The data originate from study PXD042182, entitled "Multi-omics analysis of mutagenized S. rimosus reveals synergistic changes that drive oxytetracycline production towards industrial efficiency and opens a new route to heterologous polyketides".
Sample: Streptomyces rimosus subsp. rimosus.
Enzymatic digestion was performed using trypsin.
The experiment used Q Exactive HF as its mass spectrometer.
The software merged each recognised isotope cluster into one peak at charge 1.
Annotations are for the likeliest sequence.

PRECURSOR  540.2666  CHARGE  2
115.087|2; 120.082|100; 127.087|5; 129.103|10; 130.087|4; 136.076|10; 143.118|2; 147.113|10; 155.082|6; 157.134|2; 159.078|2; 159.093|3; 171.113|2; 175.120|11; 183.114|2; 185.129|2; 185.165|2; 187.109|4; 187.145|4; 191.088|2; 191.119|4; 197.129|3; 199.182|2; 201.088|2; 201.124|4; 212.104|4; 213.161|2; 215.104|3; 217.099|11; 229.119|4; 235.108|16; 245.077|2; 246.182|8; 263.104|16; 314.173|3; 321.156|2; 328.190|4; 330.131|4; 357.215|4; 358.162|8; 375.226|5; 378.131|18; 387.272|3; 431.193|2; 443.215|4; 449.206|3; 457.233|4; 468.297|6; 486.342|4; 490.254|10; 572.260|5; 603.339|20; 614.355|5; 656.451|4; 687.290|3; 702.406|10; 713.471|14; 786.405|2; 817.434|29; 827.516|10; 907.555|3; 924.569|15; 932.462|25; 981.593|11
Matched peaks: 120.082 imm F, 129.103 y1-H2O, 130.087 y1-NH3, 147.113 y1, 185.165 int. VL-CO, 187.109 int. DV-CO, 201.124 int. LD-CO, 213.161 int. VL, 215.104 int. DV, 229.119 int. LD, 235.108 a2, 245.077 int. DE, 246.182 y2, 263.104 b2, 328.190 int. DVL, 330.131 int. DDV, 357.215 y3-H2O, 358.162 int. LDE, 375.226 y3, 378.131 b3, 443.215 int. DDVL, 457.233 int. VLDE, 490.254 y4, 603.339 y5, 702.406 y6, 817.434 y7, 932.462 y8
Ranked matches:
  FDDVLDEVK: 0.99
Modified residues: none | Elemental formula: C48H74N10O18 | Theoretical neutral mass: 1078.5183 Da | Mass error: +0.4 ppm | Taxon: Streptomyces rimosus